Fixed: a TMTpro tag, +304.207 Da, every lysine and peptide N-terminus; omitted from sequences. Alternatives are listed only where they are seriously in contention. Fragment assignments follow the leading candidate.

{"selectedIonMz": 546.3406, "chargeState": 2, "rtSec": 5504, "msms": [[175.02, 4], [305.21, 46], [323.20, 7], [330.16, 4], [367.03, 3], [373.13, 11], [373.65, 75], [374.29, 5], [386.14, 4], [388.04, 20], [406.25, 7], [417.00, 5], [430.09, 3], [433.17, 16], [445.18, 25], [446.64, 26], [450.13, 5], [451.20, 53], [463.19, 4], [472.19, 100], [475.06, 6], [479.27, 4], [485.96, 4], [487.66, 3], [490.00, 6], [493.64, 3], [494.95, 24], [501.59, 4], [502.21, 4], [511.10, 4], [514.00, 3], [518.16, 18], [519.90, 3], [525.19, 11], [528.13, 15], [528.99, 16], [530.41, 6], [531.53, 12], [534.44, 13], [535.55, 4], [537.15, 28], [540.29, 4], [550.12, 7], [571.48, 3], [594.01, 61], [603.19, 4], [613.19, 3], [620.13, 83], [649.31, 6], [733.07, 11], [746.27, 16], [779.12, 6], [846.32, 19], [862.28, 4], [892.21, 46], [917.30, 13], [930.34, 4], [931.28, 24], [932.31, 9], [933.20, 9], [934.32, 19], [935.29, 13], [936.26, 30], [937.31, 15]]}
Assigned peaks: y1 +R = 175.02, y4 +LLA = 472.19, b1 +T = 406.25, b3 +VD = 620.13, b4 +L = 733.07, b5 +L = 846.32, b6 +A = 917.30, p-18^2+ = 537.15
Peptide: TVDLLAR, 0.85; alternatively anything else, 0.15
Mods: only the fixed ones; Calculated mass: 1090.6671 Da; Share of listed intensity explained: 26%; Bonds covered: 5 of 6; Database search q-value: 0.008; Observed mass: 1090.667 Da

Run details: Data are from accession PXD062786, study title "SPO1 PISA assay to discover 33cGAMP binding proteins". The sample is from Bacillus phage SPO1. Experimental condition: material: phage-infected cell lysate; extract: soluble protein after heat treatment (PISA); multiplexed conditions: buffer control, 3′3′-cGAMP 200 µM, 3′3′-cGG 200 µM; heat gradient 48–58 °C. The sample was digested using trypsin. Measured on Orbitrap Eclipse (CID). MS2 resolution: low (0.5 m/z tolerance).